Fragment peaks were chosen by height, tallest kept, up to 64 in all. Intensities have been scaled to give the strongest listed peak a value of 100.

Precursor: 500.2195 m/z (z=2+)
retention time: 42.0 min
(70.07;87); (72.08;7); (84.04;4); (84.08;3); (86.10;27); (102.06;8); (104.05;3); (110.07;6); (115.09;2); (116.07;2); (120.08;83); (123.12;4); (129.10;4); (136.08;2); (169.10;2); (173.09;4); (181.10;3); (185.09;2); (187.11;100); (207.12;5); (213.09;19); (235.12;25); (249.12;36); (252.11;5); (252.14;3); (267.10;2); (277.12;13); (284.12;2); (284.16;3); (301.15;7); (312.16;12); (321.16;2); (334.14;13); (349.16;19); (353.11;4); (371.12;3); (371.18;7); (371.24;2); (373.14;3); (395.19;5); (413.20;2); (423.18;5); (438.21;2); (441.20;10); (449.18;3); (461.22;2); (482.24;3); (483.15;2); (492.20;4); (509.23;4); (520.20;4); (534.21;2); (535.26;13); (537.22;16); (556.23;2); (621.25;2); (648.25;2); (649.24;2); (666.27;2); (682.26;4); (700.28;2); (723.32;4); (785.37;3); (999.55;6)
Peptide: FEGMPHNPA
Estimated confidence: 99%
Chemical formula: C44H62N12O13S | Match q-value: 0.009 | From protein: Ameloblastin (AMBN, Q9NP70) | Protein positions: 289-297 | Order not fixed by the main ion series: F1-E2, P8-A9
Fragment matches:
m/z 70.07: imm. P
m/z 84.04: imm. E-H2O
m/z 102.06: imm. E
m/z 104.05: imm. M
m/z 110.07: imm. H
m/z 120.08: imm. F
m/z 169.10: y(2)-H2O
m/z 187.11: y(2)
m/z 207.12: int. PH-CO
m/z 235.12: int. PH
m/z 249.12: a(2)
m/z 252.11: int. HN
m/z 277.12: b(2)
m/z 284.12: y(3)-NH3
m/z 301.15: y(3)
m/z 334.14: b(3)
m/z 349.16: int. PHN
m/z 423.18: int. GMPH
m/z 438.21: y(4)
m/z 535.26: y(5)
m/z 723.32: y(7)

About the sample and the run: Sample organism: Homo sapiens. Experimental condition: material: tooth enamel (archaeological remains). Protease treatment was omitted before the peptides were measured. Measurements were performed with Q Exactive as the instrument.